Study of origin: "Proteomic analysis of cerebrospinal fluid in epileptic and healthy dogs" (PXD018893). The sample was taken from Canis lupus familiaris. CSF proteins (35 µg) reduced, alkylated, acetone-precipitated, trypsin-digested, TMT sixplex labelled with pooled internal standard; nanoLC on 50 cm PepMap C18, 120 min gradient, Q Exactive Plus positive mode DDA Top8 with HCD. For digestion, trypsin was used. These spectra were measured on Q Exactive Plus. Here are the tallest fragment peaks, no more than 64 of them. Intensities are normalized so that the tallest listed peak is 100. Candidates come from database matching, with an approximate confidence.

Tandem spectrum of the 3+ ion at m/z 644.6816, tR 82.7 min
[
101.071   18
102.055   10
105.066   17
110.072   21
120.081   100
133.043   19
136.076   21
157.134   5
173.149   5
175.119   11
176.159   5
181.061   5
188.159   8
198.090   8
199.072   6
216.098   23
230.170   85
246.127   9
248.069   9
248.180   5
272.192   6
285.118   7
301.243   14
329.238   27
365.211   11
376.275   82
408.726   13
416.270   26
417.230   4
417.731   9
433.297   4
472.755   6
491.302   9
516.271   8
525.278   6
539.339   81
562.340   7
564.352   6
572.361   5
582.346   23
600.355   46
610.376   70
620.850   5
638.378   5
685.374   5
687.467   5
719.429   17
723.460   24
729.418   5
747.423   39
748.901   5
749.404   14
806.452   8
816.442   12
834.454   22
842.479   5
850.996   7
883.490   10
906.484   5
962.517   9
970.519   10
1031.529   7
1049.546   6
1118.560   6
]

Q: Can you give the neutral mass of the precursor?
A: First m/z − 1.00728, then × 3: 1931.023 Da.

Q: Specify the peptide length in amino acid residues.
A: It contains 13 residues.

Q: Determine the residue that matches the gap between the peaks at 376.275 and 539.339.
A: The distance between the peaks is 163.064, which fits the residue mass of tyrosine (Y), 163.063.

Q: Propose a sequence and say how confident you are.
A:
1) [+229.1629]-VSPSFSQSC[+57.0215]LAYK[+229.1629], high, 99%

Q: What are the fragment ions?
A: y1 +K[+229.1629] 376.275, y2 +Y 539.339, y3 +A 610.376, y4 +L 723.460, y5 +C[+57.0215] 883.490, y6 +S 970.519, b1 +[+229.1629]-V 329.238, b2 +S 416.270, b4 +PS 600.355, b5 +F 747.423, b6 +S 834.454, b7 +Q 962.517, b8 +S 1049.546, b4-H2O 582.346, b5-H2O 729.418, b6-H2O 816.442, b8-H2O 1031.529, a1 301.243, a4 572.361, a5 719.429, internal-SQ 216.098, internal-SC[+57.0215] 248.069, imm. Q 101.071, imm. F 120.081, imm. C(cam) 133.043, imm. Y 136.076, intact tag 230.170

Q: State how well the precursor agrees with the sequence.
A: Expected m/z 644.6816; deviation +0.1 ppm.